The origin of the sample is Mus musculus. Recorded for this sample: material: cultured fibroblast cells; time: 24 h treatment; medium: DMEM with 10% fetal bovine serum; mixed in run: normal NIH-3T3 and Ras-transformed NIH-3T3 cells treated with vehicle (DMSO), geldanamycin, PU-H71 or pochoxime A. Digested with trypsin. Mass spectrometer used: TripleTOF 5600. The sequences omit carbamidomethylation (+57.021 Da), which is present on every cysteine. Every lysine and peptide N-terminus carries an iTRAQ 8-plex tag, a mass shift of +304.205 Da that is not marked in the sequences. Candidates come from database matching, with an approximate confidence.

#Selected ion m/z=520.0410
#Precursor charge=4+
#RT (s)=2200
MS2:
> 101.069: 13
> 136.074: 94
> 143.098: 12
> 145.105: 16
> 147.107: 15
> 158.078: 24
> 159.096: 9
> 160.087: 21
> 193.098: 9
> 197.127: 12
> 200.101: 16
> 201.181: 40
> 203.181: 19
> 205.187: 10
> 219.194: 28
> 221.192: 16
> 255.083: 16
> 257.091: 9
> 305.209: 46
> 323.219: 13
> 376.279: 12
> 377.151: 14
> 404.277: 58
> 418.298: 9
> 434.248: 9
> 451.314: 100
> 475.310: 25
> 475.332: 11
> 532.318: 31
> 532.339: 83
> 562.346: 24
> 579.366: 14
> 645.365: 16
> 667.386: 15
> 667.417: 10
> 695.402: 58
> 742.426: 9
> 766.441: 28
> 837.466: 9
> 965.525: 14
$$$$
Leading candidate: VAGYAAQLEQYQK
Confidence: confident
Formula: C80[13C]14H149N23[15N]2O27
Precursor error: -5.6 ppm
Share of listed intensity explained: 61%
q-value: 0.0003
Protein match: Alpha-soluble NSF attachment protein (Napa, Q9DB05)
Protein positions: 168-180
Neutral mass: 2076.135 Da
Fragment matches: 451.314 (y1); 579.366 (y2); 742.426 (y3); 404.277 (b1); 475.310 (b2); 532.339 (b3); 695.402 (b4); 766.441 (b5); 837.466 (b6); 965.525 (b7); 562.346 (y2-NH3); 376.279 (a1); 200.101 (int(AQ)); 101.069 (Imm-Q); 136.074 (Imm-Y); 305.209 (whole tag)